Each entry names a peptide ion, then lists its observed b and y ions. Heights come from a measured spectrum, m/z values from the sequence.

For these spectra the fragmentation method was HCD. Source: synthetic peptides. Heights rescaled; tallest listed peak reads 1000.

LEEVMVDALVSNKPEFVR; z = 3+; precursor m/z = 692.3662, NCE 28
175.119 : 68 (y1)
243.134 : 708 (b2)
274.187 : 12 (y2)
372.177 : 384 (b3)
471.245 : 128 (b4)
488.764 : 35 (y8++)
538.298 : 45 (y9++)
550.298 : 16 (y4)
594.840 : 40 (y10++)
602.285 : 23 (b5)
630.359 : 128 (y11++)
647.351 : 182 (y5)
687.872 : 379 (y12++)
737.407 : 449 (y13++)
802.927 : 784 (y14++)
852.461 : 470 (y15++)
887.418 : 27 (b8)
889.489 : 54 (y7)
916.982 : 1000 (y16++)
976.521 : 169 (y8)
981.504 : 230 (y17++)
1075.589 : 103 (y9)
1188.674 : 38 (y10)
1259.711 : 18 (y11)
1374.738 : 32 (y12)

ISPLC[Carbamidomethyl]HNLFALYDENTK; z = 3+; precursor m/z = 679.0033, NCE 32
147.113 : 108 (y1)
201.123 : 584 (b2)
246.127 : 9 (y4++)
248.160 : 178 (y2)
298.176 : 24 (b3)
362.203 : 215 (y3)
385.172 : 82 (y6++)
411.700 : 95 (b7++)
441.714 : 222 (y7++)
468.242 : 20 (b8++)
477.232 : 213 (y8++)
491.246 : 292 (y4)
541.776 : 24 (b9++)
606.273 : 575 (y5)
708.350 : 40 (b6)
732.859 : 61 (y12++)
769.336 : 1000 (y6)
812.875 : 109 (y13++)
822.393 : 136 (b7)
837.403 : 11 (b14++)
869.417 : 52 (y14++)
882.420 : 612 (y7)
917.943 : 418 (y15++)
935.477 : 101 (b8)
953.457 : 778 (y8)
961.459 : 152 (y16++)
1082.545 : 47 (b9)
1100.526 : 276 (y9)
1153.582 : 85 (b10)
1213.610 : 78 (y10)
1266.666 : 11 (b11)
1327.653 : 78 (y11)
1464.712 : 48 (y12)
1624.742 : 17 (y13)

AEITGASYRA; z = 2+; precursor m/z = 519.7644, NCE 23
201.087 : 722 (b2)
246.156 : 19 (y2)
312.659 : 2 (y6++)
314.171 : 253 (b3)
363.182 : 48 (y7++)
409.219 : 62 (y3)
415.219 : 216 (b4)
419.725 : 304 (y8++)
472.240 : 30 (b5)
475.241 : 36 (b9++)
484.246 : 21 (y9++)
496.251 : 210 (y4)
543.277 : 34 (b6)
567.289 : 143 (y5)
624.310 : 761 (y6)
630.309 : 11 (b7)
725.358 : 1000 (y7)
793.373 : 1 (b8)
838.442 : 361 (y8)
949.474 : 8 (b9)
967.484 : 6 (y9)

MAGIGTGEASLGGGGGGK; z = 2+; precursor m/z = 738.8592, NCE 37
147.113 : 64 (y1)
203.085 : 552 (b2)
204.134 : 69 (y2)
260.106 : 1000 (b3)
261.156 : 116 (y3)
318.177 : 151 (y4)
373.190 : 18 (b4)
375.199 : 214 (y5)
432.220 : 327 (y6)
489.242 : 835 (y7)
602.326 : 302 (y8)
689.358 : 420 (y9)
760.395 : 353 (y10)
889.437 : 91 (y11)
946.459 : 307 (y12)
1047.506 : 131 (y13)
1104.528 : 392 (y14)
1217.612 : 13 (y15)
1274.634 : 31 (y16)

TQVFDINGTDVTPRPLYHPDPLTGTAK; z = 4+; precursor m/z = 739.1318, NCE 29
147.113 : 36 (y1)
218.150 : 13 (y2)
230.114 : 1000 (b2)
329.182 : 303 (b3)
344.205 : 13 (y7++)
450.245 : 78 (y9++)
476.250 : 17 (b4)
477.267 : 28 (y5)
518.775 : 31 (y10++)
591.277 : 30 (b5)
600.306 : 7 (y11++)
621.676 : 38 (y17+++)
687.404 : 244 (y7)
693.701 : 10 (y19+++)
712.708 : 97 (y20+++)
750.722 : 191 (y21+++)
783.425 : 30 (y14++)
788.417 : 142 (y22+++)
802.430 : 20 (y8)
821.415 : 50 (b15++)
826.759 : 167 (y23+++)
831.952 : 85 (y15++)
875.782 : 257 (y24+++)
882.476 : 89 (y16++)
899.483 : 166 (y9)
908.805 : 164 (y25+++)
932.010 : 92 (y17++)
936.471 : 11 (b26+++)
989.523 : 92 (y18++)
1036.542 : 15 (y10)
1040.047 : 53 (y19++)
1068.558 : 147 (y20++)
1125.579 : 167 (y21++)
1182.121 : 33 (y22++)
1239.635 : 50 (y23++)

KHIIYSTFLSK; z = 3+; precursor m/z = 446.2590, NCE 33
147.113 : 1000 (y1)
234.145 : 818 (y2)
247.652 : 49 (y4++)
266.161 : 238 (b2)
347.229 : 498 (y3)
379.245 : 497 (b3)
422.240 : 62 (b7++)
492.329 : 254 (b4)
494.297 : 430 (y4)
536.308 : 28 (y9++)
595.345 : 248 (y5)
655.393 : 68 (b5)
682.377 : 417 (y6)
742.425 : 54 (b6)
843.472 : 32 (b7)
845.440 : 133 (y7)